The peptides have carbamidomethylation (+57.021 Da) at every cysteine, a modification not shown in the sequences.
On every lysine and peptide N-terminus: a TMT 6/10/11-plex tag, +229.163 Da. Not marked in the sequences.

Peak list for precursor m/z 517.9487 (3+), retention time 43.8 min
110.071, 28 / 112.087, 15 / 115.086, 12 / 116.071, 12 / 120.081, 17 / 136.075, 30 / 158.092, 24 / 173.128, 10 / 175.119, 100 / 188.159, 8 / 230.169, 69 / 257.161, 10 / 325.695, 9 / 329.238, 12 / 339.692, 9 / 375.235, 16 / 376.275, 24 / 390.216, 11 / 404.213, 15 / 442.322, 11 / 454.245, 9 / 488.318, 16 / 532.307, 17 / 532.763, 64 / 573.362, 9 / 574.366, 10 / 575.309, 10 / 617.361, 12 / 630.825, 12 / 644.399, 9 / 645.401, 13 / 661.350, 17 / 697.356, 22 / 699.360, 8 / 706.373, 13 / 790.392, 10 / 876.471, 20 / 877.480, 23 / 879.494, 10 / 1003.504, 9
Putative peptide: YREEQEITVR
ID confidence: very high
Competing matches: n/a
Mods: only the fixed ones; Elemental formula: C64[13C]4H111N18[15N]O22; Intensity explained: 59%; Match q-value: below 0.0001; Protein's organism: Drosophila melanogaster; Stretches of unproven order: Y1-R2, T8-V9
Labelled peaks:
| m/z | ion |
|---|---|
| 175.119 | y1 |
| 375.235 | y3 |
| 488.318 | y4 |
| 617.361 | y5 |
| 1003.504 | y8 |
| 339.692 | b3^2 |
| 404.213 | b4^2 |
| 532.763 | b6^2 |
| 158.092 | y1-17 |
| 257.161 | y2-17 |
| 532.307 | b2-17 |
| 661.350 | b3-17 |
| 790.392 | b4-17 |
| 630.825 | b8-18^2 |
| 112.087 | immonium R-17 |
| 136.075 | immonium Y |
| 230.169 | whole tag |

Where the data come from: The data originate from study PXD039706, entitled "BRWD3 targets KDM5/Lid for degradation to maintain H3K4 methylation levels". Taxonomy: Drosophila melanogaster. The proteins underwent trypsin digestion. Instrument: Orbitrap Fusion, HCD.